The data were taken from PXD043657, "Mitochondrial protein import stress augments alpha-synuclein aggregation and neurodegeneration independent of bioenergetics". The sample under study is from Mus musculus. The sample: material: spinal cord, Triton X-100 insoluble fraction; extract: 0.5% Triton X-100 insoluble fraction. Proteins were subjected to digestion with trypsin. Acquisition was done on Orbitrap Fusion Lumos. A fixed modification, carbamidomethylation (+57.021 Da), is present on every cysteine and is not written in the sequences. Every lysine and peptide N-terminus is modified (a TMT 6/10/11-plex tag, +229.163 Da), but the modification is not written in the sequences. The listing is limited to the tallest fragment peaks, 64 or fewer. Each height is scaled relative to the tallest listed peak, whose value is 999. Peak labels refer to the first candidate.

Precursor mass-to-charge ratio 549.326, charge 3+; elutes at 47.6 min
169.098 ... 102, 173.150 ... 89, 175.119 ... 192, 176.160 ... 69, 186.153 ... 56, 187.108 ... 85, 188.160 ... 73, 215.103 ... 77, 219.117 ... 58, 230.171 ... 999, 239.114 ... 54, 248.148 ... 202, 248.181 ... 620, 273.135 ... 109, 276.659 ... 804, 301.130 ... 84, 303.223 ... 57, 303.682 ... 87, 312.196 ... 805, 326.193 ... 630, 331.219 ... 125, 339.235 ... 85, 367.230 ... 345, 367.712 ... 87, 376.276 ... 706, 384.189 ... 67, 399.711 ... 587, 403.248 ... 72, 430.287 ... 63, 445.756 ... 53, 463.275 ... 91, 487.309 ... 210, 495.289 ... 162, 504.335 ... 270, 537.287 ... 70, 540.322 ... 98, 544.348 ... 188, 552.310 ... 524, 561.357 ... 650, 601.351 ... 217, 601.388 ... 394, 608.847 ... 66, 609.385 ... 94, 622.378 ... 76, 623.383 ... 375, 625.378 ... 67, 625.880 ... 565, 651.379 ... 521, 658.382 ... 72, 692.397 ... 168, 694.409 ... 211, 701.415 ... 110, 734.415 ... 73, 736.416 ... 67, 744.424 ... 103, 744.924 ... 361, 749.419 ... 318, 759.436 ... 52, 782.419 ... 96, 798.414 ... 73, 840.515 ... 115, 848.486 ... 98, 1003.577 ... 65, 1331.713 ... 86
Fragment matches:
175.119,y1
230.171,whole tag
303.223,a1
331.219,b1
384.189,y3-NH3
430.287,b2
487.309,b3
601.351,b4
608.847,y9^2
623.383,b8^2
658.382,y10^2
Putative peptide: TVGNLSSKPER
Match probability: 0.70
Measured neutral mass: 1644.956 Da